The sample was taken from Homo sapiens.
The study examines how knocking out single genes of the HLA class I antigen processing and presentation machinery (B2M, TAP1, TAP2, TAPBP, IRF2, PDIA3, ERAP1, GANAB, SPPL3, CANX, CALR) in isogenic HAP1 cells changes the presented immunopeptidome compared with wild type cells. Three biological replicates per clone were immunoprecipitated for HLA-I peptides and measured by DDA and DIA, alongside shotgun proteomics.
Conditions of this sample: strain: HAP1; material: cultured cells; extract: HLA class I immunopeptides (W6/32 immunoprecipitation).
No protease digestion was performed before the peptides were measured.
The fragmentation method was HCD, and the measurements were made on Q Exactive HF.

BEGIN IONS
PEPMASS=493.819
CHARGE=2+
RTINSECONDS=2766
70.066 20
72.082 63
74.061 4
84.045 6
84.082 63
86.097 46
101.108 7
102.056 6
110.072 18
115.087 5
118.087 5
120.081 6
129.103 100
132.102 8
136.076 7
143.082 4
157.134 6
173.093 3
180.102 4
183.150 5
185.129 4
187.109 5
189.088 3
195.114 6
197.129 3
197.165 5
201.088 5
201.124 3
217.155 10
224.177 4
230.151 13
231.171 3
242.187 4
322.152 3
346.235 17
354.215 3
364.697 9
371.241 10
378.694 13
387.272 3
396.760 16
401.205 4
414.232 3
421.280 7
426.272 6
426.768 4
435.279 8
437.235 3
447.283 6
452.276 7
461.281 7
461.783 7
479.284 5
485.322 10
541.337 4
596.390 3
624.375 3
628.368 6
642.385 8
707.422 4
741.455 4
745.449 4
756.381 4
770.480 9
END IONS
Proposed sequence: KLAEVTKVV (prob. 99%)
Modified residues: none; Explained intensity: 41%; Backbone bonds with an ion: 5 of 8; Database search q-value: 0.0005; Protein's organism: Homo sapiens; Measured neutral mass: 985.623 Da
Marked peaks: immonium V at 72.082; immonium T at 74.061; immonium E-H2O at 84.045; immonium K-NH3 at 84.082; immonium L/I at 86.097; a1 at 101.108; immonium E at 102.056; y1 at 118.087; y2 at 217.155; b2-H2O at 224.177; b2 at 242.187; int(AEVT) at 401.205; b8-H2O++ at 426.272; b8-NH3++ at 426.768; b8++ at 435.279; b5 at 541.337; b6-H2O at 624.375; b6 at 642.385; y7 at 745.449; b7 at 770.480